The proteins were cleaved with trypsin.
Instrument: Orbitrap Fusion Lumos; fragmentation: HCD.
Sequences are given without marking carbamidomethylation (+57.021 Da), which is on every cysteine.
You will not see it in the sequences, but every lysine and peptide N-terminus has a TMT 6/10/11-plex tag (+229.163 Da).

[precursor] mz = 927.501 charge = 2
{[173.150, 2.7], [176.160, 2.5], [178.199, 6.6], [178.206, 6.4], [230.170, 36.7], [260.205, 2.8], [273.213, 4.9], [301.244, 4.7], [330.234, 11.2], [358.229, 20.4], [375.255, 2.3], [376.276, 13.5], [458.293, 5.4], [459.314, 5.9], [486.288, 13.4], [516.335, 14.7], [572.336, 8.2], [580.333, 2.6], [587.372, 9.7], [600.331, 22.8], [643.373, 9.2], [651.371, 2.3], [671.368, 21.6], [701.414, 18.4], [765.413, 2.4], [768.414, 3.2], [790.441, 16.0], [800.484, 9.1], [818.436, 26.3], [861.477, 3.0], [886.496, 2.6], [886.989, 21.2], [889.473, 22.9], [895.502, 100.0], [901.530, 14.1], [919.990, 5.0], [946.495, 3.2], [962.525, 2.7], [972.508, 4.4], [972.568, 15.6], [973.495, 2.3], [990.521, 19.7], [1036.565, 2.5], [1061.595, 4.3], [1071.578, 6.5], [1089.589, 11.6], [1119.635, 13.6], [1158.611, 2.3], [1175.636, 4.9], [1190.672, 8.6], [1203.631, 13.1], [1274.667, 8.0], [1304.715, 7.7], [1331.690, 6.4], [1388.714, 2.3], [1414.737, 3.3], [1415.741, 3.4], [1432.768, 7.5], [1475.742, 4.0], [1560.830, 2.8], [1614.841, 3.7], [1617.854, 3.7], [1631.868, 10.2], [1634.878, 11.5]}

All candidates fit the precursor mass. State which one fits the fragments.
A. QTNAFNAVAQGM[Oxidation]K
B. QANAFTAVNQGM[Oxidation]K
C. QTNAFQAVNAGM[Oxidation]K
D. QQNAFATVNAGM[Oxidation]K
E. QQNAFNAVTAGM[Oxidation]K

Option D, QQNAFATVNAGM[Oxidation]K. Count the b and y ions that match: 5 for A, 5 for B, 10 for C, 16 for D and 12 for E.

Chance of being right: 99%
Marked peaks:
* 230.170 = cleaved tag
* 330.234 = a1
* 358.229 = b1
* 376.276 = y1
* 458.293 = a2
* 459.314 = y2-CH4SO
* 486.288 = b2
* 516.335 = y3-CH4SO
* 572.336 = a3
* 580.333 = y3
* 587.372 = y4-CH4SO
* 600.331 = b3
* 643.373 = a4
* 651.371 = y4
* 671.368 = b4
* 701.414 = y5-CH4SO
* 765.413 = y5
* 790.441 = a5
* 800.484 = y6-CH4SO
* 818.436 = b5
* 861.477 = a6
* 889.473 = b6
* 895.502 = precursor-CH4SO²⁺
* 901.530 = y7-CH4SO
* 962.525 = a7
* 972.508 = b7-H2O
* 972.568 = y8-CH4SO
* 973.495 = b7-NH3
* 990.521 = b7
* 1036.565 = y8
* 1061.595 = a8
* 1071.578 = b8-H2O
* 1089.589 = b8
* 1119.635 = y9-CH4SO
* 1175.636 = a9
* 1190.672 = y10-CH4SO
* 1203.631 = b9
* 1274.667 = b10
* 1304.715 = y11-CH4SO
* 1331.690 = b11
* 1414.737 = b12-CH4SO
* 1415.741 = b12-CH4SO isotope
* 1432.768 = y12-CH4SO